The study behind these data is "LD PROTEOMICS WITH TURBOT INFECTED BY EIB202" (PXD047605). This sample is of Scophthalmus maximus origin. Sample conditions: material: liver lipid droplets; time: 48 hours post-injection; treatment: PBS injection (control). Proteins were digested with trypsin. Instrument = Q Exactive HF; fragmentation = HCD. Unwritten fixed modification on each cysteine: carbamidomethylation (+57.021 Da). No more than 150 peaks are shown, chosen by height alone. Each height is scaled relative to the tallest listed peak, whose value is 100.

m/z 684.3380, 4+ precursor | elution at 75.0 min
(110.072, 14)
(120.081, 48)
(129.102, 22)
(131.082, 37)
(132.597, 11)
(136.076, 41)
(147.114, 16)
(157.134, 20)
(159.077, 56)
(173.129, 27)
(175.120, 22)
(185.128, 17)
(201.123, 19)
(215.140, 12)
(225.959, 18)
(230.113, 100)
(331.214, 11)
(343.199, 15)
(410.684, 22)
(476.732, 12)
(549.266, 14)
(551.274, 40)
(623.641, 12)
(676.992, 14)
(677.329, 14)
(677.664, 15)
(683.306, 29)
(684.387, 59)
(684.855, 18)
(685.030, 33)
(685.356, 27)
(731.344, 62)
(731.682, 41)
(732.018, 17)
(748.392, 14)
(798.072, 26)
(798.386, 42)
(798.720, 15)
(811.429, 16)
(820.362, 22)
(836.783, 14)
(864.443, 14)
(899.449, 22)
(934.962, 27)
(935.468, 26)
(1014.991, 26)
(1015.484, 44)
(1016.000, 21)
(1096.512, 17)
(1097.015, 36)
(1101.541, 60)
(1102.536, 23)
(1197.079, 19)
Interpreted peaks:
- y1, 175.120
- y6, 820.362
- y6(2+), 410.684
- y9, 1101.541
- y9(2+), 551.274
- y15(2+), 899.449
- y16(2+), 934.962
- y16(3+), 623.641
- y17(2+), 1014.991
- y17(3+), 676.992
- y18(2+), 1096.512
- y18(3+), 731.344
- b2, 159.077
- b3, 230.113
- b4, 343.199
- y13-18(2+), 798.386
- a2, 131.082
- int(AL-28), 157.134
- int(LS-28), 173.129
- int(AL), 185.128
- int(LS), 201.123
- imm. H, 110.072
- imm. F, 120.081
- imm. Y, 136.076
- y17(3+)+i, 677.329
- y17(3+)+2i, 677.664
- y18(3+)+i, 731.682
- y18(3+)+2i, 732.018
- y16(2+)+i, 935.468
- y17(2+)+i, 1015.484
- y18(2+)+i, 1097.015
- y9+i, 1102.536
Possible sequences:
  SAALSLYCAALEHFVPAIHYETDR (90%)
PTMs: only the fixed ones; Elemental formula: C123H184N32O37S; Error: +0.3 ppm; Backbone bonds with an ion: 10 of 23; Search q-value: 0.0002; Precursor neutral mass: 2733.323 Da